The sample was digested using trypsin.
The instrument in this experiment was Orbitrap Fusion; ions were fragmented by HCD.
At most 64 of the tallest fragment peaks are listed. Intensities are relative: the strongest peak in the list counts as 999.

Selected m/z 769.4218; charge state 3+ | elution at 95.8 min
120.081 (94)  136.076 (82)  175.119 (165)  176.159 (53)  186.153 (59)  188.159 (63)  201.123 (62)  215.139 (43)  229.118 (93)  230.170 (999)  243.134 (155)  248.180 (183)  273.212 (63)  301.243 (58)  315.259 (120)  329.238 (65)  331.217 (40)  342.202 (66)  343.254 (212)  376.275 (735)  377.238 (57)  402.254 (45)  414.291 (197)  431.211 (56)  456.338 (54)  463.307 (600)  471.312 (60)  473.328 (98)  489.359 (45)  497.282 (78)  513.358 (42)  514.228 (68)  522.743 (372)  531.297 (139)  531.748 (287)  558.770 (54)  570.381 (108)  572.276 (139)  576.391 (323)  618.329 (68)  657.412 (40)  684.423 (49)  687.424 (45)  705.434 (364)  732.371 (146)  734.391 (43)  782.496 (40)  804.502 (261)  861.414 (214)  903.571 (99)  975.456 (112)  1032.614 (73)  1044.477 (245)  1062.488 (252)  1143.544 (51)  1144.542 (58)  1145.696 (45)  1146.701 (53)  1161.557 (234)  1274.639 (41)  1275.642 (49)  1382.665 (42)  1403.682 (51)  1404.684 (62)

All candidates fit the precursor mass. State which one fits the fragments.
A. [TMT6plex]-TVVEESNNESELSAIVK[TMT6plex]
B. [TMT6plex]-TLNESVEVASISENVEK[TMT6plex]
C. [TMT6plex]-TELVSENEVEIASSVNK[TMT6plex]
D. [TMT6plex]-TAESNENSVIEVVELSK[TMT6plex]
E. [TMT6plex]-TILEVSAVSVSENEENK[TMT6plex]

Candidate D. Series b and y, matched ions: 2 for A, 2 for B, 2 for C, 19 for D and 2 for E.

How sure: confident
Peak assignments:
  201.123 internal LS
  215.139 internal IE-28
  229.118 internal EV
  230.170 intact tag
  243.134 internal IE
  331.217 b1
  342.202 internal VIE
  376.275 y1
  402.254 b2
  463.307 y2
  531.297 b3
  576.391 y3
  618.329 b4
  687.424 y4-18
  705.434 y4
  732.371 b5
  804.502 y5
  861.414 b6
  903.571 y6
  975.456 b7
  1032.614 y7
  1044.477 b8-18
  1062.488 b8
  1143.544 b9-18
  1144.542 b9-18 isotope
  1145.696 y8
  1146.701 y8 isotope
  1161.557 b9
  1274.639 b10
  1275.642 b10 isotope
  1403.682 b11
  1404.684 b11 isotope